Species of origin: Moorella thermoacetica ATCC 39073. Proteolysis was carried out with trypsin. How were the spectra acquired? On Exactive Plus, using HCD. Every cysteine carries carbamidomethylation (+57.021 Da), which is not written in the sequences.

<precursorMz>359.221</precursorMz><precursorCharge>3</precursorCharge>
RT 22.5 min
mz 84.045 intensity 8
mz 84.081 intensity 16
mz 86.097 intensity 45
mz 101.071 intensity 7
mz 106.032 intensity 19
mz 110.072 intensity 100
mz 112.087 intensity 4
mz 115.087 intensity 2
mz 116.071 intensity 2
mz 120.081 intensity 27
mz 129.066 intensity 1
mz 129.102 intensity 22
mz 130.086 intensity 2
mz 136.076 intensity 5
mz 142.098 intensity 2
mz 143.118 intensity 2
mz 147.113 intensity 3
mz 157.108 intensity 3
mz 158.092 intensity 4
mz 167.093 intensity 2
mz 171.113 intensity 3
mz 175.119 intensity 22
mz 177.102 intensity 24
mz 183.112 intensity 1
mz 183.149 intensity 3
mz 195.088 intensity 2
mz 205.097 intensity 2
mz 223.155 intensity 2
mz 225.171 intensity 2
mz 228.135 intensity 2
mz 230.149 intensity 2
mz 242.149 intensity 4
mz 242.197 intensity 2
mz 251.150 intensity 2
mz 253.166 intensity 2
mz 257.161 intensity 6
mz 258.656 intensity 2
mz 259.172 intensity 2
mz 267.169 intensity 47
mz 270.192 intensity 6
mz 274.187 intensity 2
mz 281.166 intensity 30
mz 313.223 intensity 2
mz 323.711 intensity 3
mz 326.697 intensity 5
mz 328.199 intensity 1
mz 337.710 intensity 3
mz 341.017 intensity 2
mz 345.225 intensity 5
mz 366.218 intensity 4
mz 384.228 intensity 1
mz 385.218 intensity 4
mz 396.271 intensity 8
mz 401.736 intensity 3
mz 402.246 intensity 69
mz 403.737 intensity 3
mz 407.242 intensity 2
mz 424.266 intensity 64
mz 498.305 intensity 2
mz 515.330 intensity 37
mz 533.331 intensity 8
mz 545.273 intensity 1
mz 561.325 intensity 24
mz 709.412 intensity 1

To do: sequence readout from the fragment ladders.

The precursor, m/z 359.221 with charge state 3+, has neutral mass 1074.641 Da.

Series: y; read from: C-terminus; start: water plus a proton (19.018):
y1 175.119: +156.101 = R
y2 274.187: +99.068 = V
y3 345.225: +71.038 = A
y4 402.246: +57.021 = G
y5 515.330: +113.084 = L/I
y7 709.412: +194.082 = possibly G + H
Gap from the last y ion to MH+: 366.24 = residues not identified by this step

b series, read from the N-terminus, starting from a proton (1.007):
b2 270.192: +269.185 = possibly L/I + R
b4 424.266: +154.074 = possibly G + P
b5 561.325: +137.059 = H

Joining the ladders at b 270.192 and y 709.412: 97.05 = P
Joining the ladders at b 424.266 and y 709.412: 57.02 = G

So far the sequence reads <269.185>PGHLGAVR, with masses in place of the unread parts. Mass does not tell L from I, so L stands for either.

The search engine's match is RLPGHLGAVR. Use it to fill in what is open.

Gap 269.185 -> RL (269.185)
Peptide mass: 1074.641 Da (calculated).

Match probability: 0.99
Peak annotations:
86.097 → Imm-L/I
101.071 → int. GA-CO
110.072 → Imm-H
112.087 → Imm-R-NH3
129.066 → int. GA
143.118 → int. LG-CO
157.108 → y1-H2O+
158.092 → y1-NH3+
167.093 → int. GH-CO
171.113 → int. LG
175.119 → y1+
195.088 → int. GH
223.155 → int. HL-CO
228.135 → int. GAV
242.149 → int. LGA
242.197 → a2+
251.150 → int. HL
253.166 → b2-NH3+
257.161 → y2-NH3+
270.192 → b2+
274.187 → y2+
281.166 → b5++
326.697 → y6++
328.199 → y3-NH3+
337.710 → b6++
345.225 → y3+
366.218 → b7++
385.218 → y4-NH3+
396.271 → a4+
401.736 → b8++
402.246 → y4+
403.737 → y8++
407.242 → b4-NH3+
424.266 → b4+
498.305 → y5-NH3+
515.330 → y5+
533.331 → a5+
561.325 → b5+
709.412 → y7+